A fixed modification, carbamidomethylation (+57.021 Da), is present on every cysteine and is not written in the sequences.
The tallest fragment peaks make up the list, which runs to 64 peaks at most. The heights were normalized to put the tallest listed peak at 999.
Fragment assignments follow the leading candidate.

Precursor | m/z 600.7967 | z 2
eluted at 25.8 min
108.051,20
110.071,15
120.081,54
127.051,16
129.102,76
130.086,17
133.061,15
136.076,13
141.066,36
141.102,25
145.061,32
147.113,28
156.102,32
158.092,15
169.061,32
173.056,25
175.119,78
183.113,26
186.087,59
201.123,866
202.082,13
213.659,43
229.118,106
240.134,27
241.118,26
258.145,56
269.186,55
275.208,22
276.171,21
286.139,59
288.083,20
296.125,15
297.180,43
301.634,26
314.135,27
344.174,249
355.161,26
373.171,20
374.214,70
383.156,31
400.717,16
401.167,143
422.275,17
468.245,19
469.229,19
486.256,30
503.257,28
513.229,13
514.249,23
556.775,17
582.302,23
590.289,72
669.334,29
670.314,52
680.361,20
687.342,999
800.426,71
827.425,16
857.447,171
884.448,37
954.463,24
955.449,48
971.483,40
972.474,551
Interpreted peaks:
y1: 175.119
y3: 374.214
y4: 503.257
y5: 590.289
y6: 687.342
y6++: 344.174
y7: 800.426
y7++: 400.717
y8: 857.447
y9: 972.474
b2: 229.118
b4: 401.167
b5: 514.249
y1-NH3: 158.092
y6-H2O: 669.334
y6-NH3: 670.314
y9-H2O: 954.463
y9-NH3: 955.449
b4-H2O: 383.156
a2: 201.123
a4: 373.171
a5: 486.256
internal N(+0.98)G-CO: 145.061
internal N(+0.98)G: 173.056
internal IN(+0.98)G: 286.139
internal PSE-H2O: 296.125
internal PSE: 314.135
internal PSEAQ: 513.229
Peptide call: DIN(+0.98)GLPSEAQR
ID confidence: almost certain, 99%
Alternative assignments: none in contention
Chemical formula: C49H81N15O20
Calculated monoisotopic mass: 1199.5782 Da
Mass error: +0.5 ppm
Share of listed intensity explained: 79%
Cleavages seen: 8 of 10
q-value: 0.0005
Species: Xenopus laevis
Observed mass: 1199.579 Da
Stretches of unproven order: D1-I2, A9-Q10

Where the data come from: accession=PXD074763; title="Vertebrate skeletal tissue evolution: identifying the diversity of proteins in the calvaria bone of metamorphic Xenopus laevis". The sample material stems from Xenopus laevis. Protease for the digest: trypsin. Note that the data were acquired on Q Exactive HF-X with HCD fragmentation.